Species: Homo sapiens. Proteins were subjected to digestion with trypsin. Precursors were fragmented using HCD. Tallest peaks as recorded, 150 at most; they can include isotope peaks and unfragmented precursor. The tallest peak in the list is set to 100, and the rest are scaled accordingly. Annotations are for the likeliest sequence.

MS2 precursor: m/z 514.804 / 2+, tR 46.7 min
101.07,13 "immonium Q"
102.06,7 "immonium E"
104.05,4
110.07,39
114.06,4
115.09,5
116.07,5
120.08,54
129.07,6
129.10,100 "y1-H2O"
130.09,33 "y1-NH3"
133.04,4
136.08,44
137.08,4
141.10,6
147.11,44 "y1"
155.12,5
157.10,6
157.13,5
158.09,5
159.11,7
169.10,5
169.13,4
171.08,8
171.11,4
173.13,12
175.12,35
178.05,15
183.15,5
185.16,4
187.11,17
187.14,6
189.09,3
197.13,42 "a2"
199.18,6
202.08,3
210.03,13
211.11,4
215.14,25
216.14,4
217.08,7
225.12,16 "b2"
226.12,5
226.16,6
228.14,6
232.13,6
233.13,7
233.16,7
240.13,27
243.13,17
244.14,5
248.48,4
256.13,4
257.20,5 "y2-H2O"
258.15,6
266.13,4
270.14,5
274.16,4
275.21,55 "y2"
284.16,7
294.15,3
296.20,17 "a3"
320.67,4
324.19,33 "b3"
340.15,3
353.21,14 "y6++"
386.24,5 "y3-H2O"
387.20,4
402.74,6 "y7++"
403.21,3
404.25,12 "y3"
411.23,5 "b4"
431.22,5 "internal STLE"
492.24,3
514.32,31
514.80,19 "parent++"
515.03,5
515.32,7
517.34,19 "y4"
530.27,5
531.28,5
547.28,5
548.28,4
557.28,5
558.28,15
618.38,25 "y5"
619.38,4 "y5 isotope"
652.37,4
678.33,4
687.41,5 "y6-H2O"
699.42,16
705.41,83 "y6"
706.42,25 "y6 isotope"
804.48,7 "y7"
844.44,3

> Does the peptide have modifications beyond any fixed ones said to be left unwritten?
Yes. To report: cyclisation to pyroglutamate on the N-terminus.

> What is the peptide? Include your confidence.
* [-17.0265]-QLVSTLEKK (almost certain, 99%)

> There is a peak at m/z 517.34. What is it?
m/z 517.34 is y4: the last 4 residues (LEKK), charge 1+.

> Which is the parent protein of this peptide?
Myosin-14 (MYH14, Q7Z406), residues 1458 to 1466.

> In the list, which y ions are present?
y1, y2, y3, y4, y5, y6 and y7.

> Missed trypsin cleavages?
Missed cleavage count: 1; located after K8.